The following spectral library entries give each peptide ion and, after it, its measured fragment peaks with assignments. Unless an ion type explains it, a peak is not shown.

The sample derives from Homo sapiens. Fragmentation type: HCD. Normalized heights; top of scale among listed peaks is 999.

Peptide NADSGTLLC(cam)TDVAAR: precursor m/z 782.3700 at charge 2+
158.092 606 a_2
169.061 342 b_2-NH3
175.119 637 y_1
186.088 999 b_2
199.179 261 internal LL-CO
227.175 267 internal LL
246.155 109 y_2
273.119 259 a_3
284.088 148 b_3-NH3
317.192 104 y_3
416.261 586 y_4
531.291 123 y_5
632.338 326 y_6
792.366 956 y_7
905.456 884 y_8
1018.542 725 y_9
1119.587 291 y_10
1176.603 353 y_11
1263.638 543 y_12
1378.656 251 y_13
Confidence in the match: probable, 90%

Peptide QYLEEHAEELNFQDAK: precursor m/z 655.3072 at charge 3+
110.072 639 Imm-H
120.082 371 Imm-F
129.103 472 y_1-H2O
130.087 145 y_1-NH3
136.076 378 Imm-Y
147.113 314 y_1
218.150 885 y_2
243.134 231 internal LE
264.135 298 a_2
267.109 268 internal EH
274.120 505 b_2-H2O
333.177 344 y_3
387.202 253 b_3-H2O
391.678 999 b_6-H2O 2+
461.238 329 y_4
467.189 267 internal EEHA
491.720 282 b_8-H2O 2+
516.250 419 b_4-H2O
556.235 431 b_9-H2O 2+
608.304 687 y_5
645.288 830 b_5-H2O
651.312 131 y_11 2+
670.302 133 b_11-NH3 2+
705.327 304 y_6-NH3
722.352 603 y_6
782.339 151 b_6-H2O
835.432 330 y_7
854.369 223 b_7-NH3
964.480 233 y_8
983.415 249 b_8-NH3
1093.513 439 y_9
1164.550 387 y_10
Confidence in the match: confident, 99%

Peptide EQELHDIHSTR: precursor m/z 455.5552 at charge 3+
110.071 617 Imm-H
175.118 148 y_1
240.097 527 b_2-H2O
241.080 99 b_2-NH3
241.627 129 y_4-H2O 2+
250.632 670 y_4 2+
253.092 310 internal HD
276.166 97 y_2
298.169 96 y_5-H2O 2+
307.174 361 y_5 2+
363.197 902 y_3
364.687 179 y_6 2+
366.176 168 internal LHD
369.139 222 b_3-H2O
424.211 86 y_7-H2O 2+
433.216 999 y_7 2+
449.552 419 precursor-H2O 3+
489.758 235 y_8 2+
500.256 617 y_4
545.274 273 y_9-H2O 2+
554.279 154 y_9 2+
609.796 134 y_10-NH3 2+
613.339 392 y_5
728.366 575 y_6
734.308 337 b_6-H2O
865.426 88 y_7
Confidence in the match: confident, 99%